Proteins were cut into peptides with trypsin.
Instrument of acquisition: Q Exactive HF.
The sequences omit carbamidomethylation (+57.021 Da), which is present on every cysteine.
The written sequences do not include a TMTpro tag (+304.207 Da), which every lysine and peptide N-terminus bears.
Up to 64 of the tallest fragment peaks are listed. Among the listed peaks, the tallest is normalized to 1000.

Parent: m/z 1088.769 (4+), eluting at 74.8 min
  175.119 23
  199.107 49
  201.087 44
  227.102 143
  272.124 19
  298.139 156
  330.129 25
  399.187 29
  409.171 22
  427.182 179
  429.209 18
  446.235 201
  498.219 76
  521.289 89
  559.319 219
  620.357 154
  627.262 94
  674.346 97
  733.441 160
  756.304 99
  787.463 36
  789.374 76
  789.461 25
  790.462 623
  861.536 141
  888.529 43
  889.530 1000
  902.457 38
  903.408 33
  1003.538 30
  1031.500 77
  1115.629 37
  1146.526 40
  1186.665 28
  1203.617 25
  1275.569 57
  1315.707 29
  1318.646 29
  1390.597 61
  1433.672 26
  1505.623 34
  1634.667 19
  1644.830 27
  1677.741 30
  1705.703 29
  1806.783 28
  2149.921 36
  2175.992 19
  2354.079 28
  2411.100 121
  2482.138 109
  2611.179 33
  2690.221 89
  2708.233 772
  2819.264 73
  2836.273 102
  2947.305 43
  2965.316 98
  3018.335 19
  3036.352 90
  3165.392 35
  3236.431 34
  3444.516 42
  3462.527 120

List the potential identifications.
TDVLGVPEAEAEEPEAGKSEAEDDEDEIDDLPSSR
Certainty: 0.99
Next best: nothing close

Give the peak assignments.
175.119: y1, 199.107: internal-PE-CO, 201.087: internal-EA, 227.102: internal-PE, 272.124: internal-AEA, 298.139: internal-PEA, 330.129: internal-EAE, 427.182: internal-PEAE, 429.209: y4-NH3, 446.235: y4, 498.219: internal-PEAEA, 521.289: b2, 559.319: y5, 620.357: b3, 627.262: internal-PEAEAE, 674.346: y6, 733.441: b4, 787.463: internal-PEAGK, 789.374: y7, 790.462: b5, 861.536: a6, 889.530: b6, 902.457: y8, 903.408: y22^3, 1031.500: y9, 1115.629: b8, 1146.526: y10, 1186.665: b9, 1275.569: y11, 1315.707: b10, 1390.597: y12, 1505.623: y13, 1634.667: y14, 1644.830: b13, 1705.703: y15, 2354.079: y18, 2411.100: y19, 2482.138: y20, 2611.179: y21, 2690.221: y22-H2O, 2708.233: y22, 2819.264: y23-H2O